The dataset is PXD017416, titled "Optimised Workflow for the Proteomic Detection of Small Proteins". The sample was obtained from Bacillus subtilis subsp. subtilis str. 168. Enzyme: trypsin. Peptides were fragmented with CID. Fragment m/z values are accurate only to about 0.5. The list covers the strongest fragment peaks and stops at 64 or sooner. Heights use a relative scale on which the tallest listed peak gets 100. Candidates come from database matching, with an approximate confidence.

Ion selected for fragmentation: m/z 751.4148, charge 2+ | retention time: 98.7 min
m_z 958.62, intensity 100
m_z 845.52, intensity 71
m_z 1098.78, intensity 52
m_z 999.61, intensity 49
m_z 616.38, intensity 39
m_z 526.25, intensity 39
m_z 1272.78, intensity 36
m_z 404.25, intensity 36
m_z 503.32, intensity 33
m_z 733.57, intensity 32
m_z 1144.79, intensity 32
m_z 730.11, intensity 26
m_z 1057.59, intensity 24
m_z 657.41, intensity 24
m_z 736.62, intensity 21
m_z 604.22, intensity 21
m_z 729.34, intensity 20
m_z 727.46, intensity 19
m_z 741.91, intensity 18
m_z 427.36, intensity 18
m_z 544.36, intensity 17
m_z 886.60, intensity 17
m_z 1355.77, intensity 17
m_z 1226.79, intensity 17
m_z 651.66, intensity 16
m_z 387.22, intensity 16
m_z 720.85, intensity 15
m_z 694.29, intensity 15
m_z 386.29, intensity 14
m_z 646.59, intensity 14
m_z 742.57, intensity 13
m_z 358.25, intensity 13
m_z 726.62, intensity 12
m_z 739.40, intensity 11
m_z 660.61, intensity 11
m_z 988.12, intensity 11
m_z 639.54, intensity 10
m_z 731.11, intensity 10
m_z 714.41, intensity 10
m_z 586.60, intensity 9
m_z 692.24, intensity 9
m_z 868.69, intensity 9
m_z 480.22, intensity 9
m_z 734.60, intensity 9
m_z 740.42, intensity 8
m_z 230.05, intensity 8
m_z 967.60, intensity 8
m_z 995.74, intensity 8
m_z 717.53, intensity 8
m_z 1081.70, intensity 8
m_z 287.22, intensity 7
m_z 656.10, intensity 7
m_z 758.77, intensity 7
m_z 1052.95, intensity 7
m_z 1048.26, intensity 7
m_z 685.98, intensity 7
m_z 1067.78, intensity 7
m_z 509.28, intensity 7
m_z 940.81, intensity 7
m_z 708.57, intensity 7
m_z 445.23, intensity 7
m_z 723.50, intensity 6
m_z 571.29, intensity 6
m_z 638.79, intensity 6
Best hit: (cam)-TAGASVLTQLVQEK
P(correct): 75%
Not ruled out: none of these (prob. 25%)
Fragment assignments: 404.25 is y3, 503.32 is y4, 616.38 is y5, 845.52 is y7, 958.62 is y8, 1057.59 is y9, 1144.79 is y10, 1272.78 is y12, 230.05 is b2, 287.22 is b3, 358.25 is b4, 445.23 is b5, 544.36 is b6, 657.41 is b7, 886.60 is b9, 999.61 is b10, 1098.78 is b11, 1226.79 is b12, 1355.77 is b13, 386.29 is y3-H2O, 387.22 is y3-NH3, 727.46 is y6-NH3, 427.36 is b5-H2O, 526.25 is b6-H2O, 1081.70 is b11-NH3, 742.57 is parent-H2O^2